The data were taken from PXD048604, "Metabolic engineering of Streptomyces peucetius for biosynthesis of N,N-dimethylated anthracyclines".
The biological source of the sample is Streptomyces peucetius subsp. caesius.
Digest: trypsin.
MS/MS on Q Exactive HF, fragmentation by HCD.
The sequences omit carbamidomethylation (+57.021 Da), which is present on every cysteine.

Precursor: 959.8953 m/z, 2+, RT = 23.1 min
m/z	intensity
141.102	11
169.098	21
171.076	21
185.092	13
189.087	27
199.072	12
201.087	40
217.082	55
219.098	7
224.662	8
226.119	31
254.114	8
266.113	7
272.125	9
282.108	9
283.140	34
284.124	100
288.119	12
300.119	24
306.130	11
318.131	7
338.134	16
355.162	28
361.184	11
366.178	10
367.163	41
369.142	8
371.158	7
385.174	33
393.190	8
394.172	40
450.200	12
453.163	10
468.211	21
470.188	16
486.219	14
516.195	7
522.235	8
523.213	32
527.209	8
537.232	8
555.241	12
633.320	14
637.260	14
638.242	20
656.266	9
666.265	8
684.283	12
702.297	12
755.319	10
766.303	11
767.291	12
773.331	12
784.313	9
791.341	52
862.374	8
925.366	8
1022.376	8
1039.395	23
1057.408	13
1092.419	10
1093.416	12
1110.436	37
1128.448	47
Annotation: y2 219.098, y3 306.130, y8 791.341, y9 862.374, b3 283.140, b7 784.313, b10 1057.408, b11 1128.448, y2-H2O 201.087, y3-H2O 288.119, y8-H2O 773.331, b3-NH3 266.113, b4-H2O 393.190, b4-NH3 394.172, b5-H2O 522.235, b5-NH3 523.213, b6-H2O 637.260, b6-NH3 638.242, b7-H2O 766.303, b7-NH3 767.291, b10-H2O 1039.395, b11-H2O 1110.436, int. DAP 284.124, int. DTT-H2O 300.119, int. DTT 318.131, int. PQE 355.162, int. TDAP 385.174, int. PQED 470.188, int. PADTT 486.219
Possible peptides: {"QGPQEDEGTDAPADTTSEA": "very likely, 90%"}
Elemental formula: C75H115N21O38; Theoretical neutral mass: 1917.7712 Da; Explained intensity: 58%; Backbone bonds with an ion: 6 of 18; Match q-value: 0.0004